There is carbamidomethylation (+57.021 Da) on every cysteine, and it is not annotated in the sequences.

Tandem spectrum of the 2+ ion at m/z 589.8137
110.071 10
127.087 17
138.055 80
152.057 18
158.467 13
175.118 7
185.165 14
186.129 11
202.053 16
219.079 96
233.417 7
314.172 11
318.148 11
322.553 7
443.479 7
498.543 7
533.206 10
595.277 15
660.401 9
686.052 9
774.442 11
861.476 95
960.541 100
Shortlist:
* AM(ox)VSNTATVLR (0.99)
Modifications: oxidation on M2 | Molecular formula: C48H87N15O17S | Monoisotopic mass: 1177.6125 Da | Explained intensity: 57% | Neutral mass: 1177.613 Da
Assigned peaks:
* 960.541 = y9
* 219.079 = b2
* 861.476 = y8
* 774.442 = y7
* 318.148 = b3
* 660.401 = y6
* 175.118 = y1

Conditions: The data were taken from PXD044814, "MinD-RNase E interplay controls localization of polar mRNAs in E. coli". Sample from Escherichia coli. The sample: strain: chi1488 (minicell-producing); material: minicells (cell poles); extract: anti-GFP pull-down of MS2-GFP-bound RNA, on-bead tryptic digest. The protease used was trypsin. The instrument was Q Exactive Plus. Note that fragments of known charge are reported as if singly charged.